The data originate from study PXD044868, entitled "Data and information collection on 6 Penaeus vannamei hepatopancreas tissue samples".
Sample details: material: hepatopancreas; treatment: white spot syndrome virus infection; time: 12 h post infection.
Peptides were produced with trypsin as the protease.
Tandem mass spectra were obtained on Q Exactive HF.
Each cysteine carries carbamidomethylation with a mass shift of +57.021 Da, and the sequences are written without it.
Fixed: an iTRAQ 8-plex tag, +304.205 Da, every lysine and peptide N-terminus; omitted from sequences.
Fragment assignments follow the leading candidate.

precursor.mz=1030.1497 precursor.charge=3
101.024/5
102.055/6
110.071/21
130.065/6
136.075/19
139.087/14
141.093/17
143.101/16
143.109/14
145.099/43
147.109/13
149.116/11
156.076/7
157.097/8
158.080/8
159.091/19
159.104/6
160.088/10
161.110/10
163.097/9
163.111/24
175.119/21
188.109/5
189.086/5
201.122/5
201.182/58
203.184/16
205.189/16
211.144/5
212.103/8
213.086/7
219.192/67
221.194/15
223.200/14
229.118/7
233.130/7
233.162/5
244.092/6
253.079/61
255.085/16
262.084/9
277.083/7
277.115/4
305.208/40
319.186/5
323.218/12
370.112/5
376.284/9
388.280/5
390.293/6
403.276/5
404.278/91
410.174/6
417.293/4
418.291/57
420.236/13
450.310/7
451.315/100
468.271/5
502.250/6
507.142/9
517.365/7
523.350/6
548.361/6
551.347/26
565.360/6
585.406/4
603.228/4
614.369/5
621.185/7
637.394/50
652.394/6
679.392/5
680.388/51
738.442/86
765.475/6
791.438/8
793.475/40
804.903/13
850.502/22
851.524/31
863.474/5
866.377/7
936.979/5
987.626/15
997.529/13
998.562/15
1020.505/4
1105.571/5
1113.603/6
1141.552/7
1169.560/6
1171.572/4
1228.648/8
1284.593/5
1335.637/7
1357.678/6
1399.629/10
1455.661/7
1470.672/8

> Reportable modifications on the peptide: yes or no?
Yes - oxidation on M6 and oxidation on M13.

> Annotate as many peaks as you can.
y1 +K	451.315
y2 +W	637.394
y3 +T	738.442
y4 +I	851.524
y7 +DDF	1228.648
y8 +E	1357.678
b1 +V	404.278
b2 +F	551.347
b3 +E	680.388
b4 +L	793.475
b5 +G	850.502
b6 +M[+15.9949]	997.529
b9 +GDD	1284.593
b10 +D	1399.629
b11 +A	1470.672
b8-CH4SO	1105.571
b10-CH4SO	1335.637
a1	376.284
a2	523.350
a3	652.394
a4	765.475
int(GM[+15.9949]G)	262.084
imm. E	102.055
imm. W	159.091
tag ion	305.208

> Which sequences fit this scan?
VFELGM[+15.9949]GDDDANM[+15.9949]EDDFITWK
Estimated confidence: confident

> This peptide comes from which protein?
NADPH--cytochrome P450 reductase (C7M84_005903, A0A3R7MG60), residues 208 to 228; the same sequence is also encoded elsewhere (other genes: 1).